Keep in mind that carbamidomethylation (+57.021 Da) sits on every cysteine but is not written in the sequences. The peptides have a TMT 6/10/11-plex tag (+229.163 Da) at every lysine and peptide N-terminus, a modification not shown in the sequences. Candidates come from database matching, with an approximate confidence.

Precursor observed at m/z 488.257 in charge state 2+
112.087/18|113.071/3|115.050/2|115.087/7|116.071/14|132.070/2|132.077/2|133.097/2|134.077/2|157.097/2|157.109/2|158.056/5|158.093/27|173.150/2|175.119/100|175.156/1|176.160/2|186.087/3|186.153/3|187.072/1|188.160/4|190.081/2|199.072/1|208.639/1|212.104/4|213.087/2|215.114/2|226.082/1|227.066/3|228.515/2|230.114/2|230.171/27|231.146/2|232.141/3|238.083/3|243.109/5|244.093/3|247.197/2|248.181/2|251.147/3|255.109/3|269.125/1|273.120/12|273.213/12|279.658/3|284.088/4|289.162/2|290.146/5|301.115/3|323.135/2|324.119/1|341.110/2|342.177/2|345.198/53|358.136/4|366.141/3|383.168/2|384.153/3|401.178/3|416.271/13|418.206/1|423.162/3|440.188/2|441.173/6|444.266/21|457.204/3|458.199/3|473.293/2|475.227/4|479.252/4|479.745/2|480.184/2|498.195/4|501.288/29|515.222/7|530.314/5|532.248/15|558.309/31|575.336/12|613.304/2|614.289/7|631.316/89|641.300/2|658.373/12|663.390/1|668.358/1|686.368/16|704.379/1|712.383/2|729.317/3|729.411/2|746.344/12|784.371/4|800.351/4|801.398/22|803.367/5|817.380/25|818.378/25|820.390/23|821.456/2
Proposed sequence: DVGGQDR
Estimated confidence: confident, 99%
Monoisotopic mass: 974.4984 Da
Bond coverage: 6 of 6
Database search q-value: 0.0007
Measured neutral mass: 974.499 Da
Peaks accounted for: y1+ 175.119, y6+ 631.316, b1+ 345.198, b4+ 558.309, b3+ 501.288, cleaved tag 230.171, y1-NH3+ 158.093, b6+ 801.398, b2+ 444.266, Imm-R-NH3 112.087, b5+ 686.368, y5+ 532.248, a2+ 416.271, y2-NH3+ 273.120, a5+ 658.373, y5-NH3+ 515.222, y6-NH3+ 614.289, GGQ internal 243.109, y2+ 290.146, a4+ 530.314, GGQD internal 358.136, b6-NH3+ 784.371, y4+ 475.227, precursor-H2O++ 479.252, GQ internal 186.087, y4-NH3+ 458.199, y3-NH3+ 401.178, GQD internal 301.115, QD internal 244.093, GG internal 115.050, VGGQ internal 342.177, y6-H2O+ 613.304, y1-H2O+ 157.109, precursor-NH3++ 479.745, a3+ 473.293, VG internal 157.097, b5-H2O+ 668.358, y3+ 418.206

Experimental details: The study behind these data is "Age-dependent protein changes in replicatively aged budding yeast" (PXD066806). The sample derives from Saccharomyces cerevisiae. Sample details: strain: BY4743 (diploid); material: isolated nuclei. For digestion, trypsin was used. The spectra were recorded on Q Exactive.